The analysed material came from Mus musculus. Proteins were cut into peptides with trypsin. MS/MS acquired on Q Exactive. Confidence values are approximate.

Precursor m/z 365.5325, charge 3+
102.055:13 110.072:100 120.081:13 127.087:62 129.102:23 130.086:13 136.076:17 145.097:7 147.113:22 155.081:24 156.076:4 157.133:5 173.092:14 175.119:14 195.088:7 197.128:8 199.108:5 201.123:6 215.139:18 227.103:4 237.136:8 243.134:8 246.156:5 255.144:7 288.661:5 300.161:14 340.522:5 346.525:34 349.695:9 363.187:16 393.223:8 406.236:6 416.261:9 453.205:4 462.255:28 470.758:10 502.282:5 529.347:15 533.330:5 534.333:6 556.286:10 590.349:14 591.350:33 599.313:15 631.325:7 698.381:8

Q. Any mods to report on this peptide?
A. Nope.

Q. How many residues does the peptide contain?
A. The peptide is 10 residues long.

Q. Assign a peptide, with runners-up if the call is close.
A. GPELVHVSEK (high, 99%)

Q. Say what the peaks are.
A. 110.07 Imm-H, 127.09 a(2), 346.53 y(9)+++, 462.26 y(4), 155.08 b(2), 129.10 y(1)-H2O, 147.11 y(1), 215.14 int. EL-CO, 363.19 y(3), 599.31 y(5), 173.09 y(3)-H2O++, 300.16 y(5)++, 102.06 Imm-E, 130.09 y(1)-NH3, 470.76 y(8)++, 349.70 y(6)++, 237.14 int. VH, 243.13 int. EL, 698.38 y(6), 406.24 y(7)++, 199.11 int. PE-CO, 227.10 int. PE, 453.21 int. HVSE